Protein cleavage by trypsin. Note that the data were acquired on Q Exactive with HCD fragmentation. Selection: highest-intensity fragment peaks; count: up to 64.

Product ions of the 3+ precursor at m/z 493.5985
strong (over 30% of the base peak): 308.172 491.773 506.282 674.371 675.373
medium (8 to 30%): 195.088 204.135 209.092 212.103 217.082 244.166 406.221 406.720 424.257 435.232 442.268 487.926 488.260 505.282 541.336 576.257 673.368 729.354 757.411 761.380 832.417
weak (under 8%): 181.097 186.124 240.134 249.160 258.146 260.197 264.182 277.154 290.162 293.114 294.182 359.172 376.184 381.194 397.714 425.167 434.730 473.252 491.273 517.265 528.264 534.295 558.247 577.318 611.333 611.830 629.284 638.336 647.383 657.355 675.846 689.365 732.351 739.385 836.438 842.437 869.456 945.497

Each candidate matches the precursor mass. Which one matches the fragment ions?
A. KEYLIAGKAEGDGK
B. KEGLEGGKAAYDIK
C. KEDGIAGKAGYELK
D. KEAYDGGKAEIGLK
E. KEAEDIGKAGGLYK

Option A.

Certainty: high, 99%
Assignments:
y2	204.135
y9	832.417
y6	576.257
precursor-17^3+i	488.260
y8	761.380
precursor-17^3	487.926
y2-18	186.124
b4	534.295
y13^2	675.846
y10	945.497
b2-18	240.134
y8^2	381.194
b12^2	638.336
b5	647.383
y4	376.184
b4-17	517.265
y12^2+i	611.830
y10^2	473.252
b2	258.146
y6-18	558.247
y12^2	611.333